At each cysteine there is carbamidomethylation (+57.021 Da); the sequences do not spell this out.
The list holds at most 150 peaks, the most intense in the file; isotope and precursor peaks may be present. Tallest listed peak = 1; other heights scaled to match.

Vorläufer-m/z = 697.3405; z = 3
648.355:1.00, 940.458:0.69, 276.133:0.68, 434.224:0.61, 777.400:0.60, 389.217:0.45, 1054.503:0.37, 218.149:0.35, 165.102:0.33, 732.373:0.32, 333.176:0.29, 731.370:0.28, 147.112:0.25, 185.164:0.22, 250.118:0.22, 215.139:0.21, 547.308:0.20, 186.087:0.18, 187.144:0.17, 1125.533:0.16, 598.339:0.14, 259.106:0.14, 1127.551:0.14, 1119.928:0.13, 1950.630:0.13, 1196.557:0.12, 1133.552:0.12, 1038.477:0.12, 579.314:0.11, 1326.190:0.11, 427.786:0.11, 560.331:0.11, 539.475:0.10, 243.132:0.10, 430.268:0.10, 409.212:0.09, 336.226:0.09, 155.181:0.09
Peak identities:
y1 147.112
y2 218.149
y3 333.176
y4 434.224
y5 547.308
y6 648.355
y7 777.400
y8 940.458
y9 1054.503
y10 1125.533
b2 276.133
b3 389.217
b6 731.370
b2-NH3 259.106
b5-H2O 598.339
internal AN 186.087
internal TL-CO 187.144
internal TL 215.139
Proposed sequence: FQLINDYAANYETLTDAK
Posterior probability: 99%
Chemical formula: C94H140N22O32
Precursor mass error: -0.3 ppm
Share of listed intensity explained: 70%
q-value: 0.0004
Measured neutral mass: 2089.000 Da
Order not shown by the fragments: F1-Q2, I4-D6, Y7-A8

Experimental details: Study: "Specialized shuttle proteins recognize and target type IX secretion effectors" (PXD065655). The sample originates from Flavobacterium johnsoniae. Proteins were proteolysed with trypsin. Data were collected on Q Exactive Plus. The software merged each recognised isotope cluster into one peak at charge 1.